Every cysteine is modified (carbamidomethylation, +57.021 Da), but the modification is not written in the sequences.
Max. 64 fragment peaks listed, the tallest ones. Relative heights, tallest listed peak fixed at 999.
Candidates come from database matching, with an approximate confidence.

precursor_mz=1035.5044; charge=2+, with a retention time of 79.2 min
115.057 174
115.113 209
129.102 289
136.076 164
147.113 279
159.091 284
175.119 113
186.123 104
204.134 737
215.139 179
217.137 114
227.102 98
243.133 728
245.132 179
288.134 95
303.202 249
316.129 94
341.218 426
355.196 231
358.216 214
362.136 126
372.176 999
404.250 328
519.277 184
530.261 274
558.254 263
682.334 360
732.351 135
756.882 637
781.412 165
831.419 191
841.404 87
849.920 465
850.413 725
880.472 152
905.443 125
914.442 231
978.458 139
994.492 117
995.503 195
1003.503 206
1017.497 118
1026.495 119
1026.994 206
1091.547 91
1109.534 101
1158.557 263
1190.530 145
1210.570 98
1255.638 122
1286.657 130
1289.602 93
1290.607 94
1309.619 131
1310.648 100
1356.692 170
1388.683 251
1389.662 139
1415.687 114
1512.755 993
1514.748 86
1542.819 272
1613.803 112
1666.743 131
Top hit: LEEWPEKYDVVYDTVGK
Assignment confidence: 0.99
Chemical formula: C96H140N20O31 | Error: -2.5 ppm | Backbone bonds with an ion: 14 of 16 | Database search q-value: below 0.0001 | Protein: Enoyl reductase (ER) domain-containing protein (AXG93_4620s1650, A0A176VX20) | Taxon: Marchantia polymorpha | Measured neutral mass: 2068.994 Da
Identified fragments: 372.176: b3 | 1512.755: y13 | 204.134: y2 | 243.133: b2 | 756.882: y13^2 | 849.920: y14^2 | 682.334: y6 | 404.250: y4 | 129.102: y1-H2O | 159.091: imm. W | 147.113: y1 | 530.261: a4 | 558.254: b4 | 1158.557: y10 | 303.202: y3 | 355.196: internal PEK | 914.442: y15^2 | 1026.994: precursor-NH3^2 | 995.503: y9 | 519.277: y5 | 215.139: a2 | 781.412: y7 | 136.076: imm. Y | 880.472: y8 | 1190.530: b9 | 732.351: internal PEKYDV | 1286.657: y11 | 905.443: y15-H2O^2 | 1026.495: precursor-H2O^2 | 186.123: y2-H2O | 227.102: internal PE | 288.134: internal EW-CO | 316.129: internal EW | 1290.607: b10+i | 1289.602: b10 | 841.404: y14-NH3^2

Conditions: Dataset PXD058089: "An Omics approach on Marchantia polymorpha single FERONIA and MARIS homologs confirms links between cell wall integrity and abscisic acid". Taxon: Marchantia polymorpha. Conditions of this sample: run type: fraction series; material: thallus with rhizoids; pooled conditions: Tak-1, Tak-2, Mpfer-1, Mpmri-1; extract: strong cation exchange fractionation; fraction: SCX fraction 8. Protease used: trypsin. Instrument and fragmentation method: Q Exactive Plus, HCD.